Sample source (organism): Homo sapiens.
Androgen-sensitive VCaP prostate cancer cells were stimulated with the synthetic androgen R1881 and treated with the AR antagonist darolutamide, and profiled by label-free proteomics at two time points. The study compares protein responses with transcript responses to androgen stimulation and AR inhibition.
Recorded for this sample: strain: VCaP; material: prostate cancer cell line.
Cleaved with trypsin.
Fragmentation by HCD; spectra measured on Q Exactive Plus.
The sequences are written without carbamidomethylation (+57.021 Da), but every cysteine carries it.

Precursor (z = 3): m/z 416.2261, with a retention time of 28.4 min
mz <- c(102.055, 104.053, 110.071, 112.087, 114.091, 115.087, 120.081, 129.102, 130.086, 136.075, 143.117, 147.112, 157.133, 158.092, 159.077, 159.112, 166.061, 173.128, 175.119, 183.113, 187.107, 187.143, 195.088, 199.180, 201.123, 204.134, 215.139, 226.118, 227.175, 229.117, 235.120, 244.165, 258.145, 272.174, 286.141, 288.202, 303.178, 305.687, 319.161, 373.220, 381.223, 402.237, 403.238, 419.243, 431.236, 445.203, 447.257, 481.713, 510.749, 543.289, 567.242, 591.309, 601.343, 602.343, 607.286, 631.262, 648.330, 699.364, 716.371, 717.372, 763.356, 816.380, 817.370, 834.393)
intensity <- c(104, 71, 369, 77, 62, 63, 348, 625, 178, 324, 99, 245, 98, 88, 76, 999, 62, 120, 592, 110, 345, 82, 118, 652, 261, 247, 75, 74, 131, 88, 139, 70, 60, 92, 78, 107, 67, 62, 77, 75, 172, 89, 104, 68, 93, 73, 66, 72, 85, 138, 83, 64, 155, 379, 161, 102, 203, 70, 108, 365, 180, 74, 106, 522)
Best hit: ILSVADSNKDGK
Chance of being right: 99%
Modified residues: none
Bonds covered: 8 of 11
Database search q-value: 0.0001
Protein: Plastin-1 (PLS1, Q14651)
Residues: 59-70
Assignments: a2 = 199.180, y1-H2O = 129.102, y8 = 834.393, y2-NH3 = 187.107, y2 = 204.134, y1 = 147.112, y6 = 648.330, y7 = 763.356, y1-NH3 = 130.086, y5-H2O = 543.289, b2 = 227.175, y8-NH3 = 817.370, y10 2+ = 510.749, int VAD = 286.141, y3 = 319.161, y8-H2O = 816.380, int DSNK = 445.203, y4 = 447.257, int SVA = 258.145